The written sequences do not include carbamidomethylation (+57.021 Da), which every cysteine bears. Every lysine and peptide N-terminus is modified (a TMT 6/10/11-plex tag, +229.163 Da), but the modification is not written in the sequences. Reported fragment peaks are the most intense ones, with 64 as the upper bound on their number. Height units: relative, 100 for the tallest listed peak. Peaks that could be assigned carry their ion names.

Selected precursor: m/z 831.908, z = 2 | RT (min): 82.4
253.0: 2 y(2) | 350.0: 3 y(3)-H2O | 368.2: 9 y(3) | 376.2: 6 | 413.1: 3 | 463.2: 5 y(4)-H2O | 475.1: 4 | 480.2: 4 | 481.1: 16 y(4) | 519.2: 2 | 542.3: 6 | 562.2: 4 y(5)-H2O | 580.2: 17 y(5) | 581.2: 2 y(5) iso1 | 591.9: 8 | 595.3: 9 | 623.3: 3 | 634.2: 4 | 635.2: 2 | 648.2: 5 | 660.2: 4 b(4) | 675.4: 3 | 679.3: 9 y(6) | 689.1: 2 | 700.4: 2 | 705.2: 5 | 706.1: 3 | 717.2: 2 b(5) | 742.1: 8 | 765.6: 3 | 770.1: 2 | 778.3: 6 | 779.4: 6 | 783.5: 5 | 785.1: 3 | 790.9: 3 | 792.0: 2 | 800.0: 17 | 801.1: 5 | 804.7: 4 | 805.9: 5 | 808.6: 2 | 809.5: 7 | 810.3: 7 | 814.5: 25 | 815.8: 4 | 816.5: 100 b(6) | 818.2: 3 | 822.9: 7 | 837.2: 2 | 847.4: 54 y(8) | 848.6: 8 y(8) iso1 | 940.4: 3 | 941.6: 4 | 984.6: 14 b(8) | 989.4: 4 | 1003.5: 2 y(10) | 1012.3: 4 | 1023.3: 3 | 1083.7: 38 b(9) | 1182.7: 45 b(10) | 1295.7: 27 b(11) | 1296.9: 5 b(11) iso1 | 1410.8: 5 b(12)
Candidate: GDEEGVPAVVIDM[Oxidation]S, 0.99
Modified residues: oxidation on M13; Formula: C67[13C]4H116N15[15N]O27S; Cleavages seen: 8 of 13; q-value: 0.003; Protein: Plastin-2 (LCP1, P13796); Residues: 310-323; Species: Homo sapiens; Measured neutral mass: 1661.801 Da; Termini: one end was not made by the enzyme

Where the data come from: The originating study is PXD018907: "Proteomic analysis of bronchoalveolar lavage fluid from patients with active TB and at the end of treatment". The sample was prepared from Homo sapiens. Experimental condition: material: bronchoalveolar lavage fluid supernatant; mixed groups: active TB pretreatment and end of treatment in one TMT set; extract: albumin and IgG depleted, C18 StageTip fractionated peptides; fraction: fraction 2. Proteins were proteolysed with trypsin. Measured on Orbitrap Fusion Lumos (CID). Fragments were measured at unit resolution, so match them within 0.5 m/z.